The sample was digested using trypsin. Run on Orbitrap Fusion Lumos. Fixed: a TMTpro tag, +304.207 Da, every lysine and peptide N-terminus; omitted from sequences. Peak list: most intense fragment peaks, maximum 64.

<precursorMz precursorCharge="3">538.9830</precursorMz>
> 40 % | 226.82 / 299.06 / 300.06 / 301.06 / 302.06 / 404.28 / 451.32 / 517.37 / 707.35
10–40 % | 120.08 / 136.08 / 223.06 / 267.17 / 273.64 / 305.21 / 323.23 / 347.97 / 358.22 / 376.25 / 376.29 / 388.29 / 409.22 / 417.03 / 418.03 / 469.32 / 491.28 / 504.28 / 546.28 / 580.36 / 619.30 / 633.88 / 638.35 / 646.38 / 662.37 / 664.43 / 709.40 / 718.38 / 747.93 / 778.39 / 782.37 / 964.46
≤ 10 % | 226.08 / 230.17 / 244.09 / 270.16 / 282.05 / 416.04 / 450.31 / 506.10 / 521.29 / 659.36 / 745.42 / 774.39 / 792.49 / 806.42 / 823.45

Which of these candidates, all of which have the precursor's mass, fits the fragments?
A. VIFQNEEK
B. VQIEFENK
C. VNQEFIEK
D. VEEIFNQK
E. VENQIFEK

A, namely VIFQNEEK. Matched b and y ions stand at 8 for A, 2 for B, 4 for C, 3 for D and 3 for E.

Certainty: secure
Peak annotations: Imm-F (120.08), intact tag (305.21), a(1) (376.29), b(1) (404.28), y(1) (451.32), b(2) (517.37), y(2) (580.36), b(3) (664.43), y(3) (709.40), b(4) (792.49), y(4)-NH3 (806.42), y(4) (823.45)